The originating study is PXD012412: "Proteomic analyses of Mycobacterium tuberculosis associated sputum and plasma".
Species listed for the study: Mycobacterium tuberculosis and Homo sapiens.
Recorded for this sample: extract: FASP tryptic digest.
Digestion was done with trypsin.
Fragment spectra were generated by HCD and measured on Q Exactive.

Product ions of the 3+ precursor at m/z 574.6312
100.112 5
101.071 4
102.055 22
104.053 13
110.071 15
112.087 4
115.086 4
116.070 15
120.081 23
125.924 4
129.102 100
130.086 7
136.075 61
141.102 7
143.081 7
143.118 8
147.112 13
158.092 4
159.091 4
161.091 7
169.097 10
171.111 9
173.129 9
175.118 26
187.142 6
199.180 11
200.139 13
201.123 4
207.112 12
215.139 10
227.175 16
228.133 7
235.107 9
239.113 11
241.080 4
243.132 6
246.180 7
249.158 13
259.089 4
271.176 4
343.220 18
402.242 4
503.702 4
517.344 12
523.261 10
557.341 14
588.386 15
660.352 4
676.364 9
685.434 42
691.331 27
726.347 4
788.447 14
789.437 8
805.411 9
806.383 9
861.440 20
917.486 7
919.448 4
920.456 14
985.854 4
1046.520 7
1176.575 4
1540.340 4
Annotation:
- y1, 147.112
- y4, 517.344
- y5, 588.386
- y6, 685.434
- y6++, 343.220
- y7, 788.447
- y8, 917.486
- y9, 1046.520
- b2, 200.139
- b3, 271.176
- b6, 676.364
- b7, 805.411
- y1-H2O, 129.102
- y1-NH3, 130.086
- p++, 861.440
- immonium E, 102.055
- immonium R-NH3, 112.087
- immonium Y, 136.075
Assignment: AKAYLEEECPATLRK, probability 0.99
PTMs: none | Formula: C75H124N20O24S | Bonds covered: 9 of 14 | Protein: Zinc-alpha-2-glycoprotein (AZGP1, P25311) | Protein positions: 178-192 | Species: Homo sapiens | Measured neutral mass: 1720.872 Da | Stretches of unproven order: A1-K2, Y4-E6, T12-R14